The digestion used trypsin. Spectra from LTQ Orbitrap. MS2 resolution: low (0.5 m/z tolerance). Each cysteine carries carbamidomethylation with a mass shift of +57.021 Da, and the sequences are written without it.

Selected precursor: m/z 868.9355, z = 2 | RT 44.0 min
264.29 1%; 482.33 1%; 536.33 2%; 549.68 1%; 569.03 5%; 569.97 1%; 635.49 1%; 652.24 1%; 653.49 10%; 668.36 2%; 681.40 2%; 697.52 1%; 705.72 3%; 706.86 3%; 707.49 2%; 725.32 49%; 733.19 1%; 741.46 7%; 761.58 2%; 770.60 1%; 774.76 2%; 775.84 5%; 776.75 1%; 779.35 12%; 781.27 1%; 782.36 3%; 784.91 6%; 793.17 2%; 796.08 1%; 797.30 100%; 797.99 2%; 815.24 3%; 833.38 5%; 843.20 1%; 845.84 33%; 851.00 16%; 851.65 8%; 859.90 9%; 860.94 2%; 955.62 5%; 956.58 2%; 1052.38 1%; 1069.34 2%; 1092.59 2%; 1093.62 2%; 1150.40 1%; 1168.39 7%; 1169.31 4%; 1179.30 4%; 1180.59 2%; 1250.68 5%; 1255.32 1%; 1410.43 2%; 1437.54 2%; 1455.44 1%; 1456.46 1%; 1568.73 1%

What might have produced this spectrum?
APSACASHSSLVSSIEK[Label:13C(6)]
Assignment confidence: very high, 99%

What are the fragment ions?
668.36 is y6 | 955.62 is y9 | 1092.59 is y10 | 1250.68 is y12 | 705.72 is y13++ | 741.46 is y14++ | 784.91 is y15++ | 833.38 is y16++ | 782.36 is b8 | 1069.34 is b11 | 1168.39 is b12 | 775.84 is y15-H2O++ | 859.90 is parent-H2O++ | 956.58 is y9 isotope | 1093.62 is y10 isotope | 1169.31 is b12 isotope

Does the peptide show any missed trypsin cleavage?
Missed cleavages: none.